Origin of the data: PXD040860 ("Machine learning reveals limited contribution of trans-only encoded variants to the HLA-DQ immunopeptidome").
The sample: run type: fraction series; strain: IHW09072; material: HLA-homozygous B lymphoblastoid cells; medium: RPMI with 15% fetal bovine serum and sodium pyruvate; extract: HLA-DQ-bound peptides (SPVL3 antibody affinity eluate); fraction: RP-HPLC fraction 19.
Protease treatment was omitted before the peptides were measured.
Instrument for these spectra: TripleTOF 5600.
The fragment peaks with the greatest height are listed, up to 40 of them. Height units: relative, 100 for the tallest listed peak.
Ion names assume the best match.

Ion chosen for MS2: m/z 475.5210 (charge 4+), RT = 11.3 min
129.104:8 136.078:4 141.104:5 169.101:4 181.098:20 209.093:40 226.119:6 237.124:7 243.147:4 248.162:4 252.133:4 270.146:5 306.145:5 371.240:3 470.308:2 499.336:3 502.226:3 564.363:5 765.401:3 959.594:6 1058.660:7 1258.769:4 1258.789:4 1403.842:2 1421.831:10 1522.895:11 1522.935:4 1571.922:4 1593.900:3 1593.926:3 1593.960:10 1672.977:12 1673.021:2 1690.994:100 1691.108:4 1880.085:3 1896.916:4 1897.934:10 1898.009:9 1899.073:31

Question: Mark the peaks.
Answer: y2 +KT at 248.16, y8 at 959.59, y9 +V at 1058.66, y11 +SL at 1258.79, y12 +Y at 1421.83, y13 +T at 1522.90, y14 +A at 1593.93, y15 +P at 1690.99, b2 +[-17.0265]-QP at 209.09, b3 +P at 306.15, y12-H2O at 1403.84, y15-H2O at 1672.98, a2 at 181.10, precursor at 1899.07, int(PA-CO) at 141.10, int(PA) at 169.10, int(NK) at 243.15, int(PAT-H2O) at 252.13, int(PAT) at 270.15, int(KNK) at 371.24, int(NKVK) at 470.31, int(KNKK) at 499.34, imm. Y at 136.08

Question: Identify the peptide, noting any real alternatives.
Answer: [-17.0265]-QPPATYSLVNKVKNKKT (high)

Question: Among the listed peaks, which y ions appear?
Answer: y2, y8, y9, y11, y12, y13, y14 and y15.